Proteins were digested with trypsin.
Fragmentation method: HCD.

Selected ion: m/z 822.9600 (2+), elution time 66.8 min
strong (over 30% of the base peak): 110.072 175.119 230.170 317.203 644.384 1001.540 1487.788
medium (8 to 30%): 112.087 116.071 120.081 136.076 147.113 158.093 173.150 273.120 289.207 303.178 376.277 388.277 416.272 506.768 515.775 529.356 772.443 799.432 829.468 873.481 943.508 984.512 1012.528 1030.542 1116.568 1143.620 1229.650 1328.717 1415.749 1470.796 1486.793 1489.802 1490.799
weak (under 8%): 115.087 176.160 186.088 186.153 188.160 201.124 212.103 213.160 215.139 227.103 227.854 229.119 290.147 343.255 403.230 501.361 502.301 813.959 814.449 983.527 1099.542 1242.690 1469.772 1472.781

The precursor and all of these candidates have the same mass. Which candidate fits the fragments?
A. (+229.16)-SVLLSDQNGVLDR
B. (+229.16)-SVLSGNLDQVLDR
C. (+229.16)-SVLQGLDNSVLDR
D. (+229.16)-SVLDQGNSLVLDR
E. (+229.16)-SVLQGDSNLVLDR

D, that is, (+229.16)-SVLDQGNSLVLDR. Looking at matched b and y ions, we get 13 for A, 13 for B, 13 for C, 20 for D and 15 for E.

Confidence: secure, 99%
Fragment annotation:
m/z 175.12: y1
m/z 230.17: cleaved tag
m/z 1001.54: y9
m/z 644.38: b4
m/z 317.20: b1
m/z 416.27: b2
m/z 529.36: b3
m/z 1229.65: y11
m/z 158.09: y1-NH3
m/z 772.44: b5
m/z 1116.57: y10
m/z 1030.54: b8
m/z 388.28: a2
m/z 984.51: y9-NH3
m/z 289.21: a1
m/z 943.51: b7
m/z 873.48: y8
m/z 112.09: R-NH3 immonium
m/z 1328.72: y12
m/z 829.47: b6
m/z 1143.62: b9
m/z 1012.53: b8-H2O
m/z 273.12: y2-NH3
m/z 1470.80: b12
m/z 799.43: y7-NH3
m/z 403.23: y3
m/z 213.16: internal-VL
m/z 201.12: internal-SL
m/z 814.45: prec-NH3^2
m/z 983.53: y9-H2O
m/z 1242.69: b10
m/z 813.96: prec-H2O^2
m/z 229.12: internal-LD
m/z 290.15: y2
m/z 186.09: internal-QG
m/z 1099.54: y10-NH3
m/z 501.36: a3
m/z 502.30: y4